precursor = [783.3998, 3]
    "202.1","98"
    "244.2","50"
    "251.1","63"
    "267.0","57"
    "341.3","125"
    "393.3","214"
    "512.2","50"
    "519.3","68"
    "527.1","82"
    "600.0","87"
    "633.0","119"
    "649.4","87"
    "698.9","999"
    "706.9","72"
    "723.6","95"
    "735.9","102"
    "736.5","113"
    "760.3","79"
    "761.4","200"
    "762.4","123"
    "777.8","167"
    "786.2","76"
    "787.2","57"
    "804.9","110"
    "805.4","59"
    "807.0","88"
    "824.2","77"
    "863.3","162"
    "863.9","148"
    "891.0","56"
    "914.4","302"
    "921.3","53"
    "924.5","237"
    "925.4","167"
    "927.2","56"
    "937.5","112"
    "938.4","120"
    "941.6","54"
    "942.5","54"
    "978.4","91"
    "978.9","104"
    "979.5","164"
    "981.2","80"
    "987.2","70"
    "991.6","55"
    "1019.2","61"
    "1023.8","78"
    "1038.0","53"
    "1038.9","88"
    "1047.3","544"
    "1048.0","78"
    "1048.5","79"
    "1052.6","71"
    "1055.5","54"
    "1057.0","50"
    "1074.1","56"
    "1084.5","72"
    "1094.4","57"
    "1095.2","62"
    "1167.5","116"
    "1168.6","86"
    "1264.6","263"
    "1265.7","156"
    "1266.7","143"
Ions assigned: 761.4 y7, 924.5 y8 +Y, 1052.6 y9 +K, 527.1 y9²⁺, 1167.5 y10 +D, 1264.6 y11 +P, 633.0 y11²⁺, 807.0 y14²⁺ +SNF, 863.3 y15²⁺ +I, 914.4 y16²⁺ +T, 978.9 y17²⁺ +E, 1047.3 y18²⁺ +H, 393.3 b4, 736.5 b7 +ETI, 937.5 b9 +SN, 1084.5 b10 +F, 1038.0 y18-H2O²⁺, 805.4 b8-H2O, 777.8 prec-H2O³⁺, 762.4 y7 isotope, 925.4 y8 isotope, 1168.6 y10 isotope, 1265.7 y11 isotope
Best hit: AAIHETISNFPDKYSTIVGER (99%)
Mods: none
Calculated monoisotopic mass: 2347.1808 Da
Precursor mass error: -1.4 ppm
Matched intensity: 46%
Cleavages seen: 11 of 20
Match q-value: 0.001
Order taken from the database: A1-I3, S8-N9, S15-R21

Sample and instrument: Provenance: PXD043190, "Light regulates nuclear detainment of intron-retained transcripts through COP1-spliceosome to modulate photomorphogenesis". Organism: Arabidopsis thaliana. Sample conditions: genotype: DCS6 overexpression (YFP tag); treatment: immunoprecipitation bait DCS6 (YFP tag). The proteins were cleaved with trypsin. Instrument: Orbitrap Fusion, HCD. Fragment m/z values are accurate only to about 0.5.